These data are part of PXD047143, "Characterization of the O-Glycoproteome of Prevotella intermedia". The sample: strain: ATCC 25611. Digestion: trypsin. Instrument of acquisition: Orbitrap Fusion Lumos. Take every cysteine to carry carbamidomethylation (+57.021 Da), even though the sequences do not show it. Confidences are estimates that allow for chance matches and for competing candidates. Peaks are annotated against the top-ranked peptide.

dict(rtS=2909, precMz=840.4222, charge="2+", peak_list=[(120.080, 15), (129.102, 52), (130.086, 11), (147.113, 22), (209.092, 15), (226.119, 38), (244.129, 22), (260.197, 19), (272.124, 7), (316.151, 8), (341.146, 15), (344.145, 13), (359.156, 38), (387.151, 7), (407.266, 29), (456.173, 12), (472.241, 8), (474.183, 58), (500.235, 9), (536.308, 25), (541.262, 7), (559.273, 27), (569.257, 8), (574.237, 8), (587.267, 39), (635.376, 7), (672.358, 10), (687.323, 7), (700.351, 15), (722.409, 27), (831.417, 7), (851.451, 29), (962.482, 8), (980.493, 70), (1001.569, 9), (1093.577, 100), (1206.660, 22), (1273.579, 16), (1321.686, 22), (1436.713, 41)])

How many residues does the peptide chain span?
14 amino acid residues.

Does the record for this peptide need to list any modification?
No, none.

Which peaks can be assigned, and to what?
147.11 -> y1 +K; 260.20 -> y2 +L; 407.27 -> y3 +F; 536.31 -> y4 +E; 635.38 -> y5 +V; 722.41 -> y6 +S; 851.45 -> y7 +E; 980.49 -> y8 +E; 1093.58 -> y9 +I; 1206.66 -> y10 +I; 1321.69 -> y11 +D; 1436.71 -> y12 +D; 244.13 -> b2 +DK; 359.16 -> b3 +D; 474.18 -> b4 +D; 587.27 -> b5 +I; 700.35 -> b6 +I; 1273.58 -> b11; 129.10 -> y1-H2O; 130.09 -> y1-NH3; 962.48 -> y8-H2O; 226.12 -> b2-H2O; 341.15 -> b3-H2O; 456.17 -> b4-H2O; 569.26 -> b5-H2O; 559.27 -> a5; 672.36 -> a6; 831.42 -> parent-H2O++; 316.15 -> int. ESV; 344.15 -> int. DDI; 472.24 -> int. KDDI; 120.08 -> imm(F)

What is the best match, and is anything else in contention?
DKDDIIEESVEFLK
Match confidence: firm